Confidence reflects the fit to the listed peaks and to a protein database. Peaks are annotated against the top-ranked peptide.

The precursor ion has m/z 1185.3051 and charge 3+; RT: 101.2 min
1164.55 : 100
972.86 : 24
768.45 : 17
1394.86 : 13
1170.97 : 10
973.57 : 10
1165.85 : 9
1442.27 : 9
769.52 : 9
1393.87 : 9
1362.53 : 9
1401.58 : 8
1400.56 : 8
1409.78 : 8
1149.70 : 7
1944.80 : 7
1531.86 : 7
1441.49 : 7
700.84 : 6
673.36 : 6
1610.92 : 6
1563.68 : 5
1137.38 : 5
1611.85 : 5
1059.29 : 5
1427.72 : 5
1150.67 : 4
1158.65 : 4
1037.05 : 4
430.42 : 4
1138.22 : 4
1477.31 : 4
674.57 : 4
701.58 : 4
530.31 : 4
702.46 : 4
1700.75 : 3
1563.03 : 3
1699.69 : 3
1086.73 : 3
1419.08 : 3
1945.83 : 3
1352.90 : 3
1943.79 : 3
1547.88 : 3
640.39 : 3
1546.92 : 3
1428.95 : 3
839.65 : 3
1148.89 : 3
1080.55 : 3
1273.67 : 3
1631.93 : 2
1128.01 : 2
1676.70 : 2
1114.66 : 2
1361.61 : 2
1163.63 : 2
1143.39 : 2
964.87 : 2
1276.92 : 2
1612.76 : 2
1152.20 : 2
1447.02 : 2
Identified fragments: y4 (673.36) | y7++ +DRD (530.31) | y10 +PED (1400.56) | y10++ (700.84) | y12 +YI (1676.70) | y15 +PGI (1943.79) | y15++ (972.86) | y16++ +E (1037.05) | y17++ +V (1086.73) | y18++ +T (1137.38) | y23++ (1393.87) | y26++ +PLQ (1563.03) | b2 +(tmt)-SL (430.42) | b4 +PL (640.39) | b5 +Q (768.45) | b13 (1610.92) | b24++ (1441.49) | b5 isotope (769.52) | y10 isotope (1401.58) | b13 isotope (1611.85)
Call: (tmt)-SLPLQPGM(ox)VITVEPGIYIPEDDRDAPEK(tmt) (prob. 0.90)
Elemental formula: C153[13C]8H259N35[15N]2O50S; Calculated mass: 3552.8791 Da; Mass error: +4.0 ppm; Protein match: Xaa-Pro aminopeptidase 3 (Xpnpep3, B7ZMP1); Location: 438-465; Taxon: Mus musculus; Order taken from the database: S1-L2, P3-L4, P6-I10, P14-I16, Y17-I18, P19-D21, D22-D24, A25-K28

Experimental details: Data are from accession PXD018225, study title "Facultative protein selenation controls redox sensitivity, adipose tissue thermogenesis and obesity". The sample was taken from Mus musculus. Digestion of the proteins employed trypsin. Instrument: LTQ Orbitrap Velos, CID. Fragment masses are of low resolution, good to about 0.5 m/z.